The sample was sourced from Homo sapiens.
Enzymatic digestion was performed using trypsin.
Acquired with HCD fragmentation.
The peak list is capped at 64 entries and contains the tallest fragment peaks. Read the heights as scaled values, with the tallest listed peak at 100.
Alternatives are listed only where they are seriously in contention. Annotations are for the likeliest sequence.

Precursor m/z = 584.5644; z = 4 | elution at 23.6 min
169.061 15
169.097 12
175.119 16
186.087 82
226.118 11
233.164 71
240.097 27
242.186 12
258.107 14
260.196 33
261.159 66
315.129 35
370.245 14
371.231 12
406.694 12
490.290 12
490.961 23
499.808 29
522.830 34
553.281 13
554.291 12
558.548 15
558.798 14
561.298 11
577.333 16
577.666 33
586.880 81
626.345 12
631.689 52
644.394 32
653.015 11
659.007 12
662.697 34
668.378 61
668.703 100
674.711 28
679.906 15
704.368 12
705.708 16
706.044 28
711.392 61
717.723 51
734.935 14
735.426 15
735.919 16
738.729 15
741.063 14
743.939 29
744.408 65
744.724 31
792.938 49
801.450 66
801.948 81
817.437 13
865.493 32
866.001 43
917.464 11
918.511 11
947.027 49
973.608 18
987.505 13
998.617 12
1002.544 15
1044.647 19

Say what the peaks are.
169.061 is b2-NH3+; 186.087 is b2+; 242.186 is y2-H2O+; 260.196 is y2+; 315.129 is b3+; 370.245 is y3-H2O+; 371.231 is y3-NH3+; 522.830 is y9++; 577.333 is y15+++; 577.666 is y15+++ isotope; 586.880 is y10++; 631.689 is y16+++; 644.394 is y11++; 679.906 is y12++; 734.935 is y13-H2O++; 735.426 is y13-NH3++; 741.063 is y19+++; 743.939 is y13++; 792.938 is y14-NH3++; 801.450 is y14++; 801.948 is y14++ isotope; 865.493 is y15++; 866.001 is y15++ isotope; 947.027 is y16++; 973.608 is y8+; 1002.544 is y17-NH3++; 1044.647 is y9+

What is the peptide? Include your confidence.
NAEQYKDQADKASTRLKQLK (high)